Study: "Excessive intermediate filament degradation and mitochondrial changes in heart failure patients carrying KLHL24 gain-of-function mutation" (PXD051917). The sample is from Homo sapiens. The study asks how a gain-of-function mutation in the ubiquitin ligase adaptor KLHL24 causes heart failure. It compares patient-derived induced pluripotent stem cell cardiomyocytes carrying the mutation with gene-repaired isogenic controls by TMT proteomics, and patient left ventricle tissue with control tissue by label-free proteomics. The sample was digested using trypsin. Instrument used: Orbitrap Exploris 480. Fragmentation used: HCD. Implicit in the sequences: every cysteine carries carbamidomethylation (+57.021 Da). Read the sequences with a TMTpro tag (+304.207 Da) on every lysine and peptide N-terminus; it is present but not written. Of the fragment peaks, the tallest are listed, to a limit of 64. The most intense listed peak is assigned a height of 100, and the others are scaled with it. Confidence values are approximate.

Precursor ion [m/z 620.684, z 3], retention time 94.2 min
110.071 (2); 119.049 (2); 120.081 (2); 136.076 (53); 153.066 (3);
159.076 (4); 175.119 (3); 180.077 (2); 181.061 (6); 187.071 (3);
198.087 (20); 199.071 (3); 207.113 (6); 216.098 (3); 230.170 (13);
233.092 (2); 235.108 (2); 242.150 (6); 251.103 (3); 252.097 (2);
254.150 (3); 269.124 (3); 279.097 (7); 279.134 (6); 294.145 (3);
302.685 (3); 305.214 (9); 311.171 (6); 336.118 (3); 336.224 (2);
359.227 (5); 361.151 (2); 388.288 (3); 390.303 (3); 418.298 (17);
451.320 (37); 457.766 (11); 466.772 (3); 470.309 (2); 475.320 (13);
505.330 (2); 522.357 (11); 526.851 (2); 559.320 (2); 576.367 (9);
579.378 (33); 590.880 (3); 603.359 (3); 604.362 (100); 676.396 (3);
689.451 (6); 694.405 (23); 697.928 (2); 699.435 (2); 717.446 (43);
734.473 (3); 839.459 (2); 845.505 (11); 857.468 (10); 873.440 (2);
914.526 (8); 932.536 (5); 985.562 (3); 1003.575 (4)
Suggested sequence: LGELQSAYDGAK - 0.99
PTMs: only the fixed ones | Formula: C70[13C]14H136N16[15N]4O26 | Share of listed intensity explained: 81% | Bonds covered: 11 of 11 | Organism: Homo sapiens | Observed mass: 1859.030 Da | Order not fixed by the main ion series: none
Matched peaks:
| m/z | ion |
|---|---|
| 451.320 | y1 |
| 522.357 | y2 |
| 579.378 | y3 |
| 694.405 | y4 |
| 857.468 | y5 |
| 418.298 | b1 |
| 475.320 | b2 |
| 604.362 | b3 |
| 717.446 | b4 |
| 845.505 | b5 |
| 932.536 | b6 |
| 1003.575 | b7 |
| 505.330 | y2-NH3 |
| 676.396 | y4-H2O |
| 839.459 | y5-H2O |
| 699.435 | b4-H2O |
| 914.526 | b6-H2O |
| 985.562 | b7-H2O |
| 390.303 | a1 |
| 576.367 | a3 |
| 689.451 | a4 |
| 159.076 | internal SA |
| 187.071 | internal GE |
| 198.087 | internal QS-H2O |
| 207.113 | internal AY-CO |
| 216.098 | internal QS |
| 235.108 | internal AY |
| 242.150 | internal LQ |
| 251.103 | internal YD-CO |
| 279.097 | internal YD |
| 336.118 | internal YDG |
| 136.076 | immonium Y |
| 305.214 | cleaved tag |